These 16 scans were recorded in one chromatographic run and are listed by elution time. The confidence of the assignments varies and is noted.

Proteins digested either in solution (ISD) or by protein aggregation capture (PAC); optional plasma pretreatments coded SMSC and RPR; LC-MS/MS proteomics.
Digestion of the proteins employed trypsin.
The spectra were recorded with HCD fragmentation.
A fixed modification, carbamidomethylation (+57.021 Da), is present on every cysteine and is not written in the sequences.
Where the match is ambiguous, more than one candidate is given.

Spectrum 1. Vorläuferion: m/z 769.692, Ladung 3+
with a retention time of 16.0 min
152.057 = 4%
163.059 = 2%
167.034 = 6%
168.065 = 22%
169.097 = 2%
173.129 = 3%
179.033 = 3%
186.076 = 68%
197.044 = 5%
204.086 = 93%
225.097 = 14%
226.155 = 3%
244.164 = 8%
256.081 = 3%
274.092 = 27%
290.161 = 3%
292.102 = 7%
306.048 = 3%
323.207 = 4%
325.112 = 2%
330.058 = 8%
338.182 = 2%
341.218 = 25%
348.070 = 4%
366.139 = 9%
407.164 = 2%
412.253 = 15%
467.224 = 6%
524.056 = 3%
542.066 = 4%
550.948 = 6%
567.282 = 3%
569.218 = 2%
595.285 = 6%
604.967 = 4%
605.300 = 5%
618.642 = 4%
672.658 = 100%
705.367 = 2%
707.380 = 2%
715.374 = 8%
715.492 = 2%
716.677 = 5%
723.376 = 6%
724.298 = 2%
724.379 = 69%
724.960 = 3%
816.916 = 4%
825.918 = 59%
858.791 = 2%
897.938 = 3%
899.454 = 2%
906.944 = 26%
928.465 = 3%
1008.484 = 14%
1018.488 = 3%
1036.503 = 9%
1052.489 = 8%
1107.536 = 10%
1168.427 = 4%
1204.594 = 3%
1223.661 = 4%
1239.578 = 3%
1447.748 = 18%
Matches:
- HSLEQKPTDAPPK and O-linked sugar of composition HexNAc2Hex1NeuAc1 (+859.307 Da), position not fixed by the fragments - fairly confident
Observed mass: 2306.054 Da
Assignments: oxonium HexNAc (204.086); Y0(2+) (724.379); oxonium HexNAc-H2O (186.076); Y1(2+) (825.918); oxonium NeuAc-H2O (274.092); y3 (341.218); oxonium HexNAc-2H2O (168.065); Y0 (1447.748); y4 (412.253); b2 (225.097); b10 (1107.536); oxonium HexHexNAc (366.139); b9 (1036.503); y2 (244.164); oxonium NeuAc (292.102); Y1(3+) (550.948); b6 (723.376); b5 (595.285); b4 (467.224); y3-H2O (323.207); y11 (1223.661); b11 (1204.594); y2-H2O (226.155); b9-H2O (1018.488); internal-AP (169.097); b3 (338.182); b6-H2O (705.367)

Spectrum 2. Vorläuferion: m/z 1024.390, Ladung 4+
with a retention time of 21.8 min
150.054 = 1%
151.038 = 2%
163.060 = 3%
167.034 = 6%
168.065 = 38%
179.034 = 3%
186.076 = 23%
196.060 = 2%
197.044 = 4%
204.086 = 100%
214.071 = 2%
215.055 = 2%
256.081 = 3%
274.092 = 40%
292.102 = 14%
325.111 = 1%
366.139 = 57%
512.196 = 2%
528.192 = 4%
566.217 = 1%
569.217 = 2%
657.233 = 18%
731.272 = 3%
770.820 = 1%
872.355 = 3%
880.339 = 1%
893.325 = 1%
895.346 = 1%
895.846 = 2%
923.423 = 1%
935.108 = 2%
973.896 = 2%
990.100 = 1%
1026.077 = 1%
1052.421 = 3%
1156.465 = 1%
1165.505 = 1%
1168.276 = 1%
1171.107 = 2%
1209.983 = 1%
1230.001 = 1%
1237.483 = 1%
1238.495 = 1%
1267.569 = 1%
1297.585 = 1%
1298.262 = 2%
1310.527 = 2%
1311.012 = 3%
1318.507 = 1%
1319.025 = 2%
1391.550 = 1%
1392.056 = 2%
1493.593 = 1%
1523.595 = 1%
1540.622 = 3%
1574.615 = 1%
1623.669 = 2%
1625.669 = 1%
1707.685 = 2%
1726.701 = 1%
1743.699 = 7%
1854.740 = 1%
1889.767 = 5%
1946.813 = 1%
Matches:
- N[Glycan:HexNAc5Hex5Fuc1NeuAc2]CTITANAECACR - fairly confident
Calculated monoisotopic mass: 4093.5326 Da
Matched intensity: 81%
Observed mass: 4093.531 Da
Assignments: oxonium HexNAc (204.086); oxonium HexHexNAc (366.139); oxonium NeuAc-H2O (274.092); oxonium HexNAc-2H2O (168.065); oxonium HexNAc-H2O (186.076); oxonium HexHexNAcNeuAc (657.233); oxonium NeuAc (292.102); Y1 (1743.699); Y1+Fuc (1889.767); oxonium Hex2HexNAc (528.192); Y0 (1540.622); y9 (1052.421); Y1(2+) (872.355); Y2(2+) (973.896); oxonium HexHexNAcFuc (512.196); y7 (880.339); Y0(2+) (770.820); Y2 (1946.813); y10 (1165.505); y4 (566.217)

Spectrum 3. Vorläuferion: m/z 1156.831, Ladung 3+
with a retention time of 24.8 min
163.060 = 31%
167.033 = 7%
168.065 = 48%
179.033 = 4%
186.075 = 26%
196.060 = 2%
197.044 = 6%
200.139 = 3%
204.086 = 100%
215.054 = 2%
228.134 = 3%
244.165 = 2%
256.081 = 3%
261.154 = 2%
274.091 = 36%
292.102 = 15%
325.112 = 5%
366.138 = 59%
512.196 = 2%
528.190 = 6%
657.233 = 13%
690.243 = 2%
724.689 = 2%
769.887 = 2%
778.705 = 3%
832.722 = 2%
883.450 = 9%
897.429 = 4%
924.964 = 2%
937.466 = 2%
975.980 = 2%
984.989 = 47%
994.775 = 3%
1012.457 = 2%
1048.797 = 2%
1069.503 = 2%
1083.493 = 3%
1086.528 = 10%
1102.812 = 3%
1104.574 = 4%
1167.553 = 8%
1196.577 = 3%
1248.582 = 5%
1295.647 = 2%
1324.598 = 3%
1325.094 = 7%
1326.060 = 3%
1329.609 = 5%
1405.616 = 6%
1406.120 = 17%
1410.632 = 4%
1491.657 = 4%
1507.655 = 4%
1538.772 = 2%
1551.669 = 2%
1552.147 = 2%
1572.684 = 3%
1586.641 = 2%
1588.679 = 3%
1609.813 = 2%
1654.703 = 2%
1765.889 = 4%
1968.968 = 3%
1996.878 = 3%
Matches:
- NISGVVLADHSGAFHNK, glycosylated (about 1703 Da of glycan, composition uncertain) - fairly confident
Observed mass: 3467.471 Da
Assignments: oxonium HexNAc (204.086); oxonium HexHexNAc (366.138); oxonium HexNAc-2H2O (168.065); Y1(2+) (984.989); oxonium HexNAc-H2O (186.075); Y2(2+) (1086.528); Y0(2+) (883.450); Y3(2+) (1167.553); oxonium Hex2HexNAc (528.190); Y4(2+) (1248.582); Y5(2+) (1329.609); y8 (897.429); Y0 (1765.889); a2 (200.139); y10 (1083.493); Y3(3+) (778.705); y11 (1196.577); Y1 (1968.968); b2 (228.134); Y2(3+) (724.689); y12 (1295.647); y15 (1538.772); y9 (1012.457); Y4(3+) (832.722); y2 (261.154); y15(2+) (769.887)

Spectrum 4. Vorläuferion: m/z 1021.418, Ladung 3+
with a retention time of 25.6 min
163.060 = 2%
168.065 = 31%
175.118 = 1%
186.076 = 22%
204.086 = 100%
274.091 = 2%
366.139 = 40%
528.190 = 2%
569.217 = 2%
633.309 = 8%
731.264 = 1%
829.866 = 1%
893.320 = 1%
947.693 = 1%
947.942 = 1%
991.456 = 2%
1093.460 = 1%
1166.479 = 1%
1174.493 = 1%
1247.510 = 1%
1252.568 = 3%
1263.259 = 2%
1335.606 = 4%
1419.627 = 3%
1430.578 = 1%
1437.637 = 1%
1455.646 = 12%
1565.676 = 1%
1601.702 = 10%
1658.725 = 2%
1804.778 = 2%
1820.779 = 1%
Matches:
- N[Glycan:HexNAc5Hex4Fuc1]FTAADWGQSR - fairly confident
Calculated monoisotopic mass: 3061.2293 Da
Matched intensity: 89%
Observed mass: 3061.232 Da
Assignments: oxonium HexNAc (204.086); oxonium HexHexNAc (366.139); oxonium HexNAc-2H2O (168.065); oxonium HexNAc-H2O (186.076); Y1 (1455.646); Y1+Fuc (1601.702); y5 (633.309); Y0 (1252.568); Y2 (1658.725); oxonium Hex2HexNAc (528.190); Y2+Fuc (1804.778); y9 (991.456); y1 (175.118); Y2(2+) (829.866); Y3 (1820.779)

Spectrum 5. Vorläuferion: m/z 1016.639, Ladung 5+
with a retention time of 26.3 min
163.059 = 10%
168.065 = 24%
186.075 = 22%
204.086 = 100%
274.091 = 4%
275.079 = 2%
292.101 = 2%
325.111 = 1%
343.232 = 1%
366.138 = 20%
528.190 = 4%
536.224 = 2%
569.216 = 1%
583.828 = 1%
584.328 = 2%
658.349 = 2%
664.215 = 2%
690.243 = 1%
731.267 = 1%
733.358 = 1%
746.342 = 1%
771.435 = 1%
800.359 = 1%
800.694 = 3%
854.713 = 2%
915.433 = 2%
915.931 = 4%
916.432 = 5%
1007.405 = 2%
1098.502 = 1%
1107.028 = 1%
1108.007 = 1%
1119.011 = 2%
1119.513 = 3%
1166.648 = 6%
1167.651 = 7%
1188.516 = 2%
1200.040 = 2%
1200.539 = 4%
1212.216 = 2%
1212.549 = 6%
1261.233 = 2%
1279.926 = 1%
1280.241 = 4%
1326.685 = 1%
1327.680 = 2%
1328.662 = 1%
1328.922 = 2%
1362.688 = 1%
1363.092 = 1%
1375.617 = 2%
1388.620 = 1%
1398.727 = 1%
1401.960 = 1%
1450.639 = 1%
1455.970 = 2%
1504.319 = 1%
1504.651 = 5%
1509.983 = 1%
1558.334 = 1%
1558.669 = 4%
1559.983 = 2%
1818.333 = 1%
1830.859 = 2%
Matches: unknown
Observed mass: 5078.159 Da

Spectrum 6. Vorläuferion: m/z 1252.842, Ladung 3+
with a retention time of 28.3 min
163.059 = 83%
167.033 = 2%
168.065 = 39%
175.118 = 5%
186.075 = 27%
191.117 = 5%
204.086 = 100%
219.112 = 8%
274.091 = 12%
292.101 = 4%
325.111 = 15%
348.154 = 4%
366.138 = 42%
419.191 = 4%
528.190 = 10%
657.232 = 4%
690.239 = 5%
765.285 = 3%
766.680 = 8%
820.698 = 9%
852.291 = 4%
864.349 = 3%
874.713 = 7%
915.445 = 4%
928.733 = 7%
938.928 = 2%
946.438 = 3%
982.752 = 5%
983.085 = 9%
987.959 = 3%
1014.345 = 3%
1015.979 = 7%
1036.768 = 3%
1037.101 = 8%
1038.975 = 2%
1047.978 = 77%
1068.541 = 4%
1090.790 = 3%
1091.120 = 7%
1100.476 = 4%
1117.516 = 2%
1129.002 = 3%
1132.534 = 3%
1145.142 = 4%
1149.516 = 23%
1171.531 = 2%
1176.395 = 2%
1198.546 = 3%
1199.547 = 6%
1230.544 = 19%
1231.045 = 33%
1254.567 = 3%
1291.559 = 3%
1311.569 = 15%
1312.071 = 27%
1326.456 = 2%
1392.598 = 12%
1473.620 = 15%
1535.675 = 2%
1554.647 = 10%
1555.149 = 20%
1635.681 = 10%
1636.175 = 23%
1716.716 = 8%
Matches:
- FAEAACDVVHVM[Oxidation]LNGSR, glycosylated (about 1865 Da of glycan, composition uncertain) - fairly confident
Observed mass: 3755.504 Da
Assignments: oxonium HexNAc (204.086); Y1(2+) (1047.978); oxonium HexHexNAc (366.138); oxonium HexNAc-2H2O (168.065); Y3(2+) isotope (1231.045); Y4(2+) isotope (1312.071); oxonium HexNAc-H2O (186.075); Y2(2+) (1149.516); Y3(2+) (1230.544); Y4(2+) (1311.569); Y5(2+) (1392.598); oxonium Hex2HexNAc (528.190); Y3(3+) (820.698); Y2(3+) (766.680); b2 (219.112); Y4(3+) (874.713); Y5(3+) (928.733); b11 (1199.547); a2 (191.117); y1 (175.118); b10 (1100.476); b3 (348.154); b4 (419.191); Y0(2+) (946.438); b7 (765.285); b8 (864.349)

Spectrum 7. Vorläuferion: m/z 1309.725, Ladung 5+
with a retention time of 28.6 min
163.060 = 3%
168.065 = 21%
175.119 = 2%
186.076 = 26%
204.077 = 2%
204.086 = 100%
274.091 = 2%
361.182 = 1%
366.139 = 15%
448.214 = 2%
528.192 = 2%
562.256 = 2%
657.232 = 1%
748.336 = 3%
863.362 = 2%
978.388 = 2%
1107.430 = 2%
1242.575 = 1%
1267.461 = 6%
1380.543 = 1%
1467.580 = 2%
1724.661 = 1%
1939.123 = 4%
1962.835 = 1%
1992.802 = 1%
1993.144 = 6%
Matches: no reliable match
Observed mass: 6543.589 Da

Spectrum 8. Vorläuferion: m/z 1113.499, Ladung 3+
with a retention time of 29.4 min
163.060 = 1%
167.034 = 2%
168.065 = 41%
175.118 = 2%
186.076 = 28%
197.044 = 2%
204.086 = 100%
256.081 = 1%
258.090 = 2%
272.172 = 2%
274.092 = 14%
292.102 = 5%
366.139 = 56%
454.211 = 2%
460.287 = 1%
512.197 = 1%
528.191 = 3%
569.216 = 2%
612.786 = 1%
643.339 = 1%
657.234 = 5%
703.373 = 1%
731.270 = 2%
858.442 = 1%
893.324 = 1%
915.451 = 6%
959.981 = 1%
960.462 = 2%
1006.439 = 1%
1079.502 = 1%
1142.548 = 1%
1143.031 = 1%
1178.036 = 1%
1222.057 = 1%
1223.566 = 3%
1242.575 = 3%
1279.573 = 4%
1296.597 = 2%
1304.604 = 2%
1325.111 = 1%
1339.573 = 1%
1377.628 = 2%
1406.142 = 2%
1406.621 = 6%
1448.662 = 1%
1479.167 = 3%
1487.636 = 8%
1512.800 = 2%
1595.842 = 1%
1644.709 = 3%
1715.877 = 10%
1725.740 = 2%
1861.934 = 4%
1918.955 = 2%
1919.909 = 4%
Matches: none found
Observed mass: 3337.475 Da

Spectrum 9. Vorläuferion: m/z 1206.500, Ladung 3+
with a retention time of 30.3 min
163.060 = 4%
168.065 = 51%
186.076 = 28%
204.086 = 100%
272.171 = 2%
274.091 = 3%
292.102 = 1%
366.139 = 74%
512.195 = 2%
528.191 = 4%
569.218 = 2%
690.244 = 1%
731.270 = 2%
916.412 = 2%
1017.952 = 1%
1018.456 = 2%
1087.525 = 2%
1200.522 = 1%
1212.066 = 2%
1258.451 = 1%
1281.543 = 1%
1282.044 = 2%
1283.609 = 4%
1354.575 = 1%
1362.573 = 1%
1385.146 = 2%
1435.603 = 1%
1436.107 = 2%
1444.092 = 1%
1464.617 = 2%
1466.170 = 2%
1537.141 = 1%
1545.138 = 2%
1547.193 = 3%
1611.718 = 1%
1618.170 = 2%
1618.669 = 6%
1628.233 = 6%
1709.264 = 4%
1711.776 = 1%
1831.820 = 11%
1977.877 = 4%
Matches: not identified
Observed mass: 3616.478 Da

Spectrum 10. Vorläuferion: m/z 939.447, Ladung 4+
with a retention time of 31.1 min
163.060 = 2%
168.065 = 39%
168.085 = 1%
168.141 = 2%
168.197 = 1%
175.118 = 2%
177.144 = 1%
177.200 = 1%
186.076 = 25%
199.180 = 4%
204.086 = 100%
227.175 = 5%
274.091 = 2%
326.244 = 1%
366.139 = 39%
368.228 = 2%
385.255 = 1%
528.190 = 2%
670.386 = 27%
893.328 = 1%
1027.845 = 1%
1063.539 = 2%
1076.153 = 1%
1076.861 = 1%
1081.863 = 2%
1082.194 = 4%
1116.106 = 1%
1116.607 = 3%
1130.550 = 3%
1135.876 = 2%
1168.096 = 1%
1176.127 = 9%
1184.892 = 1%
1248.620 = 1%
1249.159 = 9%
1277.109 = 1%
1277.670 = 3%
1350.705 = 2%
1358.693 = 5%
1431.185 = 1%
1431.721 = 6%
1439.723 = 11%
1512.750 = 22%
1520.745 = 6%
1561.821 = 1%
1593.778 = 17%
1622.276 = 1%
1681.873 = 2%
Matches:
- IIVPLNNREN[Glycan:HexNAc4Hex4Fuc1]ISDPTSPLR - fairly confident
Calculated monoisotopic mass: 3753.7566 Da
Matched intensity: 77%
Observed mass: 3753.759 Da
Assignments: oxonium HexNAc (204.086); oxonium HexHexNAc (366.139); oxonium HexNAc-2H2O (168.065); y6 (670.386); oxonium HexNAc-H2O (186.076); Y4(2+) (1439.723); Y1(2+) (1176.127); Y1+Fuc(2+) (1249.159); Y5(2+) (1520.745); Y3(2+) (1358.693); b2 (227.175); a2 (199.180); Y2(2+) (1277.670); Y2+Fuc(2+) (1350.705); oxonium Hex2HexNAc (528.190); y1 (175.118); y3-NH3 (368.228); b3 (326.244); y3 (385.255)

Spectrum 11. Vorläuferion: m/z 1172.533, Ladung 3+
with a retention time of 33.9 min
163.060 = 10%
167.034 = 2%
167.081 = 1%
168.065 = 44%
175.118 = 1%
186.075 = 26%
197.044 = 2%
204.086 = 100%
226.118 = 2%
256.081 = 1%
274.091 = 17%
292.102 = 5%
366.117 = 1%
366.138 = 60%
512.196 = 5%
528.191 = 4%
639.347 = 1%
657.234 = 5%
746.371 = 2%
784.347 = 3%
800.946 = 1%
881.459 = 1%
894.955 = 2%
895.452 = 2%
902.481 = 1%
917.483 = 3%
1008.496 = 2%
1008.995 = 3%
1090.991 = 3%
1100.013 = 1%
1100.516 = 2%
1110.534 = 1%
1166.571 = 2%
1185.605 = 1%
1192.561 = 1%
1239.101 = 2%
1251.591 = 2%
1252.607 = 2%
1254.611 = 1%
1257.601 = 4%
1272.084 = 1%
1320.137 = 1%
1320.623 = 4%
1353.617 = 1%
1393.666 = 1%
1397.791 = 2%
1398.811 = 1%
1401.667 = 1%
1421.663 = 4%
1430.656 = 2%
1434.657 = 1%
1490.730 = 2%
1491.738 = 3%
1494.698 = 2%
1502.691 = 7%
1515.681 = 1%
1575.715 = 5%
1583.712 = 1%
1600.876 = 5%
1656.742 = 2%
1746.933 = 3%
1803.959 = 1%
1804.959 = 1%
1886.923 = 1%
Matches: not identified
Observed mass: 3514.577 Da

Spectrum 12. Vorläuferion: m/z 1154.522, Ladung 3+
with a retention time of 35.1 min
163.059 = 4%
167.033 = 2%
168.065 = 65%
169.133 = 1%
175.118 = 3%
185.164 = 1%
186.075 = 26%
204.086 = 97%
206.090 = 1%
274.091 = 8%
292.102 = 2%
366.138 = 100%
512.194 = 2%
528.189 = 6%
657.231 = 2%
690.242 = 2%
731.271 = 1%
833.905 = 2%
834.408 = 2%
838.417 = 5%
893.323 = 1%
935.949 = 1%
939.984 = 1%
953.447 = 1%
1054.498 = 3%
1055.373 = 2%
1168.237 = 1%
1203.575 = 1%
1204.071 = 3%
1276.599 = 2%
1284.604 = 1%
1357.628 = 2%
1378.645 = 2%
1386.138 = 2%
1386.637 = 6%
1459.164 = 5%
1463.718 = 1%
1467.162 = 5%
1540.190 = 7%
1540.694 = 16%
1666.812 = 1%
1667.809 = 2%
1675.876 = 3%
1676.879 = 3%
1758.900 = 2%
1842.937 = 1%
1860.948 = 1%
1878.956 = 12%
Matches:
- VLPVNVTDYCQLVR, glycosylated (about 1785 Da of glycan, composition uncertain), taking the precursor as the M+1 isotope peak - fairly confident
Observed mass: 3460.544 Da
Assignments: oxonium HexHexNAc (366.138); oxonium HexNAc (204.086); oxonium HexNAc-2H2O (168.065); oxonium HexNAc-H2O (186.075); Y1 (1878.956); oxonium Hex2HexNAc (528.189); y6 (838.417); y8 (1054.498); Y0 isotope (1676.879); y1 (175.118); Y4(2+) isotope (1204.071); Y0 (1675.876); Y5(2+) (1284.604); Y4(2+) (1203.575); a2 (185.164); y7 (953.447); Y1(2+) (939.984); y12 (1463.718)

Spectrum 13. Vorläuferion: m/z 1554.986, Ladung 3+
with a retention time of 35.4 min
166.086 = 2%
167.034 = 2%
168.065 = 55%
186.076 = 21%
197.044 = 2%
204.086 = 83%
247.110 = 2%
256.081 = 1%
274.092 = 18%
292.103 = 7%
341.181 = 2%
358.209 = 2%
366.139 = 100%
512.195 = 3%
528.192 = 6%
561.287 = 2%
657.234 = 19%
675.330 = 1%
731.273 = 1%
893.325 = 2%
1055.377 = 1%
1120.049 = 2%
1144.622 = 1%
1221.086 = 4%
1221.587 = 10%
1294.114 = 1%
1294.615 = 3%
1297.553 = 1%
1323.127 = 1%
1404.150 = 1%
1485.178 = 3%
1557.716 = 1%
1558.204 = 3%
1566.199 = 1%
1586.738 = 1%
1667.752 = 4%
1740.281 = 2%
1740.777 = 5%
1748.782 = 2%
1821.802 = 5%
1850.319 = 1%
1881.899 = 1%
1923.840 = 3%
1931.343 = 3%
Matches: unknown
Observed mass: 4661.936 Da

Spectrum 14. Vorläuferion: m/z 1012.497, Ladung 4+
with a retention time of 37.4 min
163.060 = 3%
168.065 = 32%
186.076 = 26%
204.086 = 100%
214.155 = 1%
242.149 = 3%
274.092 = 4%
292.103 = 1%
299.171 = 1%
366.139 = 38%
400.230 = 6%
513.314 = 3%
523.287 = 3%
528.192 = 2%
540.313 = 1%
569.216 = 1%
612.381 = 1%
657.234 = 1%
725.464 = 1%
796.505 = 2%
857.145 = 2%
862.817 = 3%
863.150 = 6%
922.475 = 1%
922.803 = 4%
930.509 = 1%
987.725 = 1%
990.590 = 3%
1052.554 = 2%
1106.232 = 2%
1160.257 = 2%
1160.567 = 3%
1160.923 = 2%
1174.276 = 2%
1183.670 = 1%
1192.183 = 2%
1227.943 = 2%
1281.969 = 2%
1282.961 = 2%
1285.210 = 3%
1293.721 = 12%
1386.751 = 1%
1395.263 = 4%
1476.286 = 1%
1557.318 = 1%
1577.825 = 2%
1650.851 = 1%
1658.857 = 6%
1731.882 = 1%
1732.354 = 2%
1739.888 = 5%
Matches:
- QLINALQINNTAVGHALVLPAGR, glycosylated (about 1664 Da of glycan, composition uncertain) - fairly confident
Observed mass: 4045.959 Da
Assignments: oxonium HexNAc (204.086); oxonium HexHexNAc (366.139); oxonium HexNAc-2H2O (168.065); oxonium HexNAc-H2O (186.076); Y1(2+) (1293.721); y4 (400.230); Y1(3+) isotope (863.150); Y2(2+) (1395.263); y5 (513.314); y10 (990.590); Y1(3+) (862.817); b5-NH3 (523.287); b2 (242.149); oxonium Hex2HexNAc (528.192); y8 (796.505); Y0(2+) (1192.183); a2 (214.155); Y2(3+) (930.509); Y3(2+) (1476.286); y6 (612.381); Y4(2+) (1557.318); internal-INA (299.171); y7 (725.464); b5 (540.313)

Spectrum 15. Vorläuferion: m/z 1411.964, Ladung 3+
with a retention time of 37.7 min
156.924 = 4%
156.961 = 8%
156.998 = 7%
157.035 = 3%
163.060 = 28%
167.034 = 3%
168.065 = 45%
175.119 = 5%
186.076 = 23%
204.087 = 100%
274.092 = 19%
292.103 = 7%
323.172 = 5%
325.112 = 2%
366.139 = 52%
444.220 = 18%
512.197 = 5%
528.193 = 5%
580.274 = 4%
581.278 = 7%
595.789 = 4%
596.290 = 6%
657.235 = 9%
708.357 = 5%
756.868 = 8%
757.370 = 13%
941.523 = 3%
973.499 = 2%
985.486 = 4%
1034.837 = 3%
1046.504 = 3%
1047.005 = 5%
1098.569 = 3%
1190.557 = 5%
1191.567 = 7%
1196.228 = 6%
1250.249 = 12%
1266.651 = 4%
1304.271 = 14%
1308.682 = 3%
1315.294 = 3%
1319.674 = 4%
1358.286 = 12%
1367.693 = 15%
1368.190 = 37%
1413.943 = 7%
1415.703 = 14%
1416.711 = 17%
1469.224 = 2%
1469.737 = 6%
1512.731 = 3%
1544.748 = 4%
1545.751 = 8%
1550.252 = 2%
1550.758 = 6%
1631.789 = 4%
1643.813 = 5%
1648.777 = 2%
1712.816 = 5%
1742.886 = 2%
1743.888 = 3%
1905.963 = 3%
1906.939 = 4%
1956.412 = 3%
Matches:
- LPNSTIYVVEPGYLGFTVHPGDR with an N-glycan of about 1703 Da, composition not settled - fairly confident
Observed mass: 4232.870 Da
Assignments: oxonium HexNAc (204.087); oxonium HexHexNAc (366.139); oxonium HexNAc-2H2O (168.065); Y1(2+) isotope (1368.190); oxonium HexNAc-H2O (186.076); y4 (444.220); b13-NH3 (1416.711); Y1(2+) (1367.693); y13 (1415.703); y14 isotope (1545.751); y5 (581.278); Y2(2+) isotope (1469.737); Y3(2+) isotope (1550.758); y13(2+) (708.357); y15 (1643.813); oxonium Hex2HexNAc (528.193); y1 (175.119); y9 (985.486); y14 (1544.748); y10 (1098.569); y16 isotope (1743.888); y17 (1905.963); Y3(2+) (1550.252); y16 (1742.886); Y2(2+) (1469.224)

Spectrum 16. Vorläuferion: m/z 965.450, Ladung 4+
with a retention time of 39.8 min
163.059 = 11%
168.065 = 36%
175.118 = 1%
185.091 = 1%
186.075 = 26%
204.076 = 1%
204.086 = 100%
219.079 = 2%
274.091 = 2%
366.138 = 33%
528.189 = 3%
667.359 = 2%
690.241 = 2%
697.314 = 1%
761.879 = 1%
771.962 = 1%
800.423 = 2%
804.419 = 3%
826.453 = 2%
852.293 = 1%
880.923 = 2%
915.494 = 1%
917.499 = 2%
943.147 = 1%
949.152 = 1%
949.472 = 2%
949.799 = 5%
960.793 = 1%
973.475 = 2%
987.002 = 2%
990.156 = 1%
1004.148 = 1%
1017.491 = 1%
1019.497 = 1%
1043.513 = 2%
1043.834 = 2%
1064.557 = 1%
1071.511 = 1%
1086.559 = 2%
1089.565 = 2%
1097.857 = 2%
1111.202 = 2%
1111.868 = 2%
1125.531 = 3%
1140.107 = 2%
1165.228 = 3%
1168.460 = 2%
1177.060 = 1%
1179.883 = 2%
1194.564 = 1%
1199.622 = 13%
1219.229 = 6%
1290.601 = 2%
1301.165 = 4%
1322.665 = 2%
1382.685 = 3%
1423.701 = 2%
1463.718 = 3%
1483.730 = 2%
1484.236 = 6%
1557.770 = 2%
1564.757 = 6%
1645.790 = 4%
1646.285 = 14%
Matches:
- LGSFEGLVN[Glycan:HexNAc5Hex4]LTFIHLQHNR - fairly confident
Calculated monoisotopic mass: 3857.7729 Da
Matched intensity: 64%
Observed mass: 3857.771 Da
Assignments: oxonium HexNAc (204.086); oxonium HexNAc-2H2O (168.065); oxonium HexHexNAc (366.138); oxonium HexNAc-H2O (186.075); Y1(2+) (1199.622); Y2(2+) (1301.165); oxonium Hex2HexNAc (528.189); y6 (804.419); y7 (917.499); y5 (667.359); y8 (1064.557); y1 (175.118)